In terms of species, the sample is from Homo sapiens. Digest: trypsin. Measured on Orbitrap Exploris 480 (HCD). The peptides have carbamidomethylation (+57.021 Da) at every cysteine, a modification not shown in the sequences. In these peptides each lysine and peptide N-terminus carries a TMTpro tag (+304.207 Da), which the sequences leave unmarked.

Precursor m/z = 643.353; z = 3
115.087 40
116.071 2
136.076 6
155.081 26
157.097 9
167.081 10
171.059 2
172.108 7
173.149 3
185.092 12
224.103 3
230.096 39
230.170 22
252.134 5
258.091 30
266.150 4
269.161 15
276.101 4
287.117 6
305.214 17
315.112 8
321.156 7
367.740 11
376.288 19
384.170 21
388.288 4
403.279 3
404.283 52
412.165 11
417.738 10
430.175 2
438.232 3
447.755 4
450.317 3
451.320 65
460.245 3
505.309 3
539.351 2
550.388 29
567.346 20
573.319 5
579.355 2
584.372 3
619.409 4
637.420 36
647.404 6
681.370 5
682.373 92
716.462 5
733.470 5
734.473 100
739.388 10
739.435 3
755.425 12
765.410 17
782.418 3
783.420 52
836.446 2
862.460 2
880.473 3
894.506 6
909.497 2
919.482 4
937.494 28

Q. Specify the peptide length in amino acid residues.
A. Residues: 12.

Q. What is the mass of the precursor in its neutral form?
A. With 1.00728 as the proton mass, (m/z − 1.00728) × 3 = 1927.037 Da.

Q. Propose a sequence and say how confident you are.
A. VYDTPGPCPSVK [99%]

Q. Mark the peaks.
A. y1 at 451.320 | y2 at 550.388 | y3 at 637.420 | y4 at 734.473 | y4²⁺ at 367.740 | y5 at 894.506 | y5²⁺ at 447.755 | y8²⁺ at 573.319 | b1 at 404.283 | b2 at 567.346 | b3 at 682.373 | b4 at 783.420 | b5 at 880.473 | b6 at 937.494 | y3-H2O at 619.409 | y4-H2O at 716.462 | b4-H2O at 765.410 | b5-H2O at 862.460 | b6-H2O at 919.482 | a1 at 376.288 | a2 at 539.351 | a4 at 755.425 | a6 at 909.497 | internal-PG at 155.081 | internal-PS-CO at 157.097 | internal-PS-H2O at 167.081 | internal-PS at 185.092 | internal-PC-CO at 230.096 | internal-PGP at 252.134 | internal-PC at 258.091 | internal-GPC at 315.112 | internal-PGPC at 412.165 | Imm-Y at 136.076 | tag ion at 305.214

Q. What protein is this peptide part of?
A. Titin (TTN, Q8WZ42), residues 30461 to 30472.

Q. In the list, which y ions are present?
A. y1, y2, y3, y4, y5 and y8.